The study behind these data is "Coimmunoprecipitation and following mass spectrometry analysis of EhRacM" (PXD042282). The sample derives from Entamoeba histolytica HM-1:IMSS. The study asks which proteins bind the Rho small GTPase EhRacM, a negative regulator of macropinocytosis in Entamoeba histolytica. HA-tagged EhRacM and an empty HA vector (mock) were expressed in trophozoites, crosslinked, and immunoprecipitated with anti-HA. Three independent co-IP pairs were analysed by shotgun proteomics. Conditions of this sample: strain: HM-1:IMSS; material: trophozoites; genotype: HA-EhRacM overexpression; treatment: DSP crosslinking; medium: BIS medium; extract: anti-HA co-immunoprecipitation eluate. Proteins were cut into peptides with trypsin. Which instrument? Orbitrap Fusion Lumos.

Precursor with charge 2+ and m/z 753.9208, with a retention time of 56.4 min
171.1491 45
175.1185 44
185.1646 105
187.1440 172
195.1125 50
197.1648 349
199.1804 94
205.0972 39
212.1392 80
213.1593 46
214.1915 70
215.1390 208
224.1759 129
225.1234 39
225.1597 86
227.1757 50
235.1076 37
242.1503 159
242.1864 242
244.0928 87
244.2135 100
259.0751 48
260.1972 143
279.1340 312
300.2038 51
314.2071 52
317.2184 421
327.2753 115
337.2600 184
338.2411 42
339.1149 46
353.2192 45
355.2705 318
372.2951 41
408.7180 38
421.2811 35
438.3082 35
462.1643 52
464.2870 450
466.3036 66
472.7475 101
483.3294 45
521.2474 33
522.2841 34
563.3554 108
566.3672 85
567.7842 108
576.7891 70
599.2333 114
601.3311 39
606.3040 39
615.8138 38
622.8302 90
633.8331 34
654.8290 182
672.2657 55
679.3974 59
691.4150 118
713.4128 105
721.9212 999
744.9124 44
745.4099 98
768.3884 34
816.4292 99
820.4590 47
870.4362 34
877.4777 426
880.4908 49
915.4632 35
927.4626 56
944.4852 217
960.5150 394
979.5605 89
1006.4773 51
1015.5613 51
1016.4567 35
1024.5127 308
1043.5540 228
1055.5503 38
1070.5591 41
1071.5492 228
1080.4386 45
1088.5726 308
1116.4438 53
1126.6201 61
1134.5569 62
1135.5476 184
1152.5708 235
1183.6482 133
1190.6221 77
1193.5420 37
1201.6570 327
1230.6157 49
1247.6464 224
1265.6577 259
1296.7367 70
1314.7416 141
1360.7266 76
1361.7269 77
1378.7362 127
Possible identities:
  KLIQM(ox)GEQVFGIK | 0.99
Modifications: oxidation on M5
Molecular formula: C68H115N17O19S
Calculated mass: 1505.8276 Da
From protein: NADP-dependent alcohol dehydrogenase 3 (ADH3, Q24857)
Protein positions: 307-319
Observed mass: 1505.827 Da
Peak annotations:
| m/z | ion |
|---|---|
| 721.9212 | precursor-64(2+) |
| 464.2870 | y4 |
| 877.4777 | y8 |
| 317.2184 | y3 |
| 960.5150 | y9-64 |
| 1201.6570 | y11-64 |
| 355.2705 | b3 |
| 1024.5127 | y9 |
| 1088.5726 | y10-64 |
| 1265.6577 | y11 |
| 242.1864 | b2 |
| 1152.5708 | y10 |
| 1043.5540 | b9 |
| 1247.6464 | b11 |
| 944.4852 | b8 |
| 337.2600 | b3-18 |
| 1135.5476 | y10-17 |
| 242.1503 | int. IQ |
| 260.1972 | y2 |
| 1314.7416 | y12-64 |
| 1183.6482 | b11-64 |
| 224.1759 | b2-18 |
| 1378.7362 | y12 |
| 691.4150 | y6 |
| 327.2753 | a3 |
| 563.3554 | y5 |
| 567.7842 | y10-18(2+) |
| 472.7475 | b8(2+) |
| 816.4292 | b7 |
| 745.4099 | precursor-17(2+) |
| 199.1804 | int. LI-28 |
| 979.5605 | b9-64 |
| 225.1597 | b2-17 |
| 566.3672 | b5-64 |
| 1190.6221 | b10 |
| 1361.7269 | b12 isotope |
| 1360.7266 | b12 |
| 214.1915 | a2 |
| 576.7891 | y10(2+) |
| 1296.7367 | b12-64 |
| 466.3036 | b4-17 |
| 1134.5569 | y10-18 |
| 1126.6201 | b10-64 |
| 927.4626 | b8-17 |
| 462.1643 | int. QM(ox)GE |
| 1015.5613 | a9 |
| 227.1757 | int. LI |
| 880.4908 | b8-64 |
| 1230.6157 | b11-17 |
| 820.4590 | y7 |
| 483.3294 | b4 |
| 744.9124 | precursor-18(2+) |
| 338.2411 | b3-17 |
| 205.0972 | int. FG |
| 408.7180 | b7(2+) |
| 615.8138 | b11-17(2+) |
| 522.2841 | b9(2+) |